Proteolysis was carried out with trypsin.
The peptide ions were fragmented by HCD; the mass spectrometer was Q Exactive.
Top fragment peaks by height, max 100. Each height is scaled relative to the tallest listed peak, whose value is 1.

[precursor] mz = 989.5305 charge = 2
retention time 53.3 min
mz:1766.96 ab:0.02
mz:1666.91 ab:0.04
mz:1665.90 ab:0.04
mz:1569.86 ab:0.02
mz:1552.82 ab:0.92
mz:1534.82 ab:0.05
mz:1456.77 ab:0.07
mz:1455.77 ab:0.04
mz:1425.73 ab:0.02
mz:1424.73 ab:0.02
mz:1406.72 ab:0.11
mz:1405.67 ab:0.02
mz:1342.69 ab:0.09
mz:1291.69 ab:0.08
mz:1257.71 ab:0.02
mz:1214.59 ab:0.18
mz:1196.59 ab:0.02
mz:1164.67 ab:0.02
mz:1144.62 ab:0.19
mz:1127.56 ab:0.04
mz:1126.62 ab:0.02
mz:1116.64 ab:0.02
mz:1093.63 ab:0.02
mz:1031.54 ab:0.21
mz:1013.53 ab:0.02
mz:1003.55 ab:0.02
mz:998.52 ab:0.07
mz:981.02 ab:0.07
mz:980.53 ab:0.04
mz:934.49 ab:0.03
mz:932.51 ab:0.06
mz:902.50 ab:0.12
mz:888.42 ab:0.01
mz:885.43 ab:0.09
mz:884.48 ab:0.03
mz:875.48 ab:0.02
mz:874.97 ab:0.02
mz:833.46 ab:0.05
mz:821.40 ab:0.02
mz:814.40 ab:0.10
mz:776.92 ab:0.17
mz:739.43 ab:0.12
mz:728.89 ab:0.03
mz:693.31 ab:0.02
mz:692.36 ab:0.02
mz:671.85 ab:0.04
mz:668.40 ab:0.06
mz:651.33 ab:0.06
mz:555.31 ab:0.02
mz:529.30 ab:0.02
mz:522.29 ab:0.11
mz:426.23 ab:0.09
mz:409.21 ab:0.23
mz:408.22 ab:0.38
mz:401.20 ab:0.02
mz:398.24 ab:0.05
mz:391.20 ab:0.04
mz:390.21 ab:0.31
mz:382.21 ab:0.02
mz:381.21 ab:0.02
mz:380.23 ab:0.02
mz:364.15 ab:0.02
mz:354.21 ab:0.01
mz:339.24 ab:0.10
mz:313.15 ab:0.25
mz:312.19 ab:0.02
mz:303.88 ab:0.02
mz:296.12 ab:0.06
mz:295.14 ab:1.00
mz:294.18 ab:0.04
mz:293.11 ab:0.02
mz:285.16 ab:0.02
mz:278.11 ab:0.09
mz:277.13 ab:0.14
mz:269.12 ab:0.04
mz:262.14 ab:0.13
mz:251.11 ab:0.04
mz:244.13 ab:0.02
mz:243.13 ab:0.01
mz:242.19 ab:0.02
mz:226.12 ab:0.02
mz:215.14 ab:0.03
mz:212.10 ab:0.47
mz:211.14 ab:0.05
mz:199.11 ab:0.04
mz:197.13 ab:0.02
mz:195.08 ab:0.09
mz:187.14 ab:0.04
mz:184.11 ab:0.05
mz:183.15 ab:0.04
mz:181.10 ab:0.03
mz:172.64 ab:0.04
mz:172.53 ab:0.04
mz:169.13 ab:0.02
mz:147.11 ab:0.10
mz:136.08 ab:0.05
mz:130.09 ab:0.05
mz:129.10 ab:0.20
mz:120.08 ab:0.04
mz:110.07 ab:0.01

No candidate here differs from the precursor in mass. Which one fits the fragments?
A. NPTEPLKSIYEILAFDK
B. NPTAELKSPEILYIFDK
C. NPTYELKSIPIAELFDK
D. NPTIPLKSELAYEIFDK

Answer D: NPTIPLKSELAYEIFDK.

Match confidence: near certain, 99%
Peak annotations:
  120.08 F immonium
  129.10 y1-H2O+
  130.09 y1-NH3+
  136.08 Y immonium
  147.11 y1+
  181.10 int. PT-H2O
  183.15 int. IP-CO
  184.11 a2+
  187.14 int. TI-CO
  195.08 b2-NH3+
  197.13 int. TI-H2O
  199.11 int. PT
  211.14 int. IP
  212.10 b2+
  215.14 int. TI
  242.19 int. LK
  243.13 int. EL
  244.13 y2-H2O+
  262.14 y2+
  285.16 a3+
  293.11 int. YE
  294.18 int. PTI-H2O
  295.14 b3-H2O+
  296.12 b3-NH3+
  312.19 int. PTI
  313.15 b3+
  339.24 int. PLK
  364.15 int. AYE
  391.20 y3-H2O+
  398.24 a4+
  401.20 int. SELA
  408.22 b4-H2O+
  409.21 y3+
  426.23 b4+
  522.29 y4+
  555.31 int. PLKSE
  651.33 y5+
  668.40 int. PLKSEL
  671.85 y11++
  728.89 b13++
  776.92 y13++
  814.40 y6+
  833.46 y14++
  874.97 y15-H2O++
  875.48 y15-H2O++ isotope
  885.43 y7+
  932.51 y16++
  981.02 parent-NH3++
  998.52 y8+
  1093.63 b10+
  1127.56 y9+
  1164.67 b11+
  1196.59 y10-H2O+
  1214.59 y10+
  1342.69 y11+
  1455.77 y12+
  1456.77 b13+
  1534.82 y13-H2O+
  1552.82 y13+
  1569.86 b14+
  1665.90 y14+
  1666.91 y14+ isotope
  1766.96 y15+